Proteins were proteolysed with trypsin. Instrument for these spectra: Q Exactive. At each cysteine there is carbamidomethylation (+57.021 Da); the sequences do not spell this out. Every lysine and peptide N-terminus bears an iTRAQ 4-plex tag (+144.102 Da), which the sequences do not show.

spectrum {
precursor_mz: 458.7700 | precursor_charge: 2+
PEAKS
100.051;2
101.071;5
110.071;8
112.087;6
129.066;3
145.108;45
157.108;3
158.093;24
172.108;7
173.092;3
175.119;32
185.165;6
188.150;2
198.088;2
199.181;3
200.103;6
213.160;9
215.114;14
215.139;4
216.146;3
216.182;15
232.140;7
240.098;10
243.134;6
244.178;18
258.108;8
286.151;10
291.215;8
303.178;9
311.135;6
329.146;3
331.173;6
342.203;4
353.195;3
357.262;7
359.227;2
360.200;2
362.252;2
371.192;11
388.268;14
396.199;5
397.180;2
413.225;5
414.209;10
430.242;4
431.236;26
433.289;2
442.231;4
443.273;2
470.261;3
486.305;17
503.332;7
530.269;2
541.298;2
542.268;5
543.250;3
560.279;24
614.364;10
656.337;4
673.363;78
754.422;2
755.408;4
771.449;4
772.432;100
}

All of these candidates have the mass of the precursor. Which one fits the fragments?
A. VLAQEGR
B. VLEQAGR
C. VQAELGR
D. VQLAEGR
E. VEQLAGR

(B)
b and y ions matched to peaks: 6 for A, 10 for B, 5 for C, 4 for D and 6 for E.

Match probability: 0.99
Peak labels: imm(Q) (101.071); imm(R-NH3) (112.087); internal-AG (129.066); tag ion (145.108); y1-H2O (157.108); y1-NH3 (158.093); internal-QA-CO (172.108); y1 (175.119); internal-QA (200.103); y2-NH3 (215.114); internal-LE-CO (215.139); a1 (216.182); y2 (232.140); internal-EQ-H2O (240.098); internal-LE (243.134); b1 (244.178); internal-EQ (258.108); y3-NH3 (286.151); y3 (303.178); internal-EQA-H2O (311.135); internal-EQA (329.146); b2 (357.262); internal-LEQ (371.192); y4-H2O (413.225); y4-NH3 (414.209); y4 (431.236); internal-LEQA (442.231); b3 (486.305); y5-H2O (542.268); y5-NH3 (543.250); y5 (560.279); b4 (614.364); y6-NH3 (656.337); y6 (673.363)